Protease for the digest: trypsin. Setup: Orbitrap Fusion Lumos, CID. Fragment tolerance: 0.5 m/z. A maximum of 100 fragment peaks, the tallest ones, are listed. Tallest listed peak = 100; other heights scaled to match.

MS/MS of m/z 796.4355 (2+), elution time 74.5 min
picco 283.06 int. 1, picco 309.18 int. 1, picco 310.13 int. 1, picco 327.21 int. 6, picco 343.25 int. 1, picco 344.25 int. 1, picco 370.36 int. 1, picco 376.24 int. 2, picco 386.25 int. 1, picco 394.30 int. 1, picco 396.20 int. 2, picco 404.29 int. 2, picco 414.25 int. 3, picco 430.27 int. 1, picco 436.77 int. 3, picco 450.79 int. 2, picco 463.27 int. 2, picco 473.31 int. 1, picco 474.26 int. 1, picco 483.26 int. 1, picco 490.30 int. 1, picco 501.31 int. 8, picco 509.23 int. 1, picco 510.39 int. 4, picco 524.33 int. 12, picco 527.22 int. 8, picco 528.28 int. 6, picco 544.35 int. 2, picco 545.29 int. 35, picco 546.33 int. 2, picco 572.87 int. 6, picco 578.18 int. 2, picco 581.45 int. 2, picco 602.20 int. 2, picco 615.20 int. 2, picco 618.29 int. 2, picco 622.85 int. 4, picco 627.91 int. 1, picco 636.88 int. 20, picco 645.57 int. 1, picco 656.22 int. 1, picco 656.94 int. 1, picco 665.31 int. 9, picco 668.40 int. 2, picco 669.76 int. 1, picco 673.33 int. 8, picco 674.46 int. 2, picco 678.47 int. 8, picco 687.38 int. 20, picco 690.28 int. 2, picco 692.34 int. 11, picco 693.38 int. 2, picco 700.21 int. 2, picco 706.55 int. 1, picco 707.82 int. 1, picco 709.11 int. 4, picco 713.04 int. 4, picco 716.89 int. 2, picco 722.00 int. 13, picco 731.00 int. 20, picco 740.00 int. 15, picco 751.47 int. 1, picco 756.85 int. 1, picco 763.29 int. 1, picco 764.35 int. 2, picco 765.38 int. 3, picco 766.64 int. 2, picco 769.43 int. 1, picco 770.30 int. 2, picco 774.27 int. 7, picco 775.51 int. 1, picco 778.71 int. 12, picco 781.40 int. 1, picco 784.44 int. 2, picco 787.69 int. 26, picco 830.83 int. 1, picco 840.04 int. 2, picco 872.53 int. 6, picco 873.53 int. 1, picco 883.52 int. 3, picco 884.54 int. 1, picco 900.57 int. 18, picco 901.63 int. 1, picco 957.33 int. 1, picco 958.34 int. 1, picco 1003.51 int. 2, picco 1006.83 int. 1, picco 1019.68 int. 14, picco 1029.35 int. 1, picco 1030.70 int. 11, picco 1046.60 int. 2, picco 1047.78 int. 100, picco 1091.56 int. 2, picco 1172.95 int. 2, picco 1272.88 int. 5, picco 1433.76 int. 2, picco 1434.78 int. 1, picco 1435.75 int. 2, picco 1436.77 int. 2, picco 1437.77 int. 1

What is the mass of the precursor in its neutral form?
Multiplying (m/z − 1.00728) by 2 gives a neutral mass of 1590.856 Da.

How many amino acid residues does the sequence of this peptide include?
Peptide length = 12 residues.

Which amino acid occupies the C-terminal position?
Residue: leucine or isoleucine (L/I).

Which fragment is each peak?
545.29 [y5], 692.34 [y6], 501.31 [b2], 673.33 [b4], 900.57 [b6], 1047.78 [b7], 524.33 [b7^2+], 572.87 [b8^2+], 1272.88 [b9], 636.88 [b9^2+], 687.38 [b10^2+], 731.00 [b11^2+], 527.22 [y5-H2O], 770.30 [b5-NH3], 883.52 [b6-NH3], 1030.70 [b7-NH3], 678.47 [b10-H2O^2+], 722.00 [b11-H2O^2+], 872.53 [a6], 1019.68 [a7], 546.33 [y5 M+1], 693.38 [y6 M+1], 884.54 [b6-NH3 M+1], 901.63 [b6 M+1]

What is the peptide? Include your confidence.
[+229.1629]-RDTANLFPQTSL
Estimated probability: 99%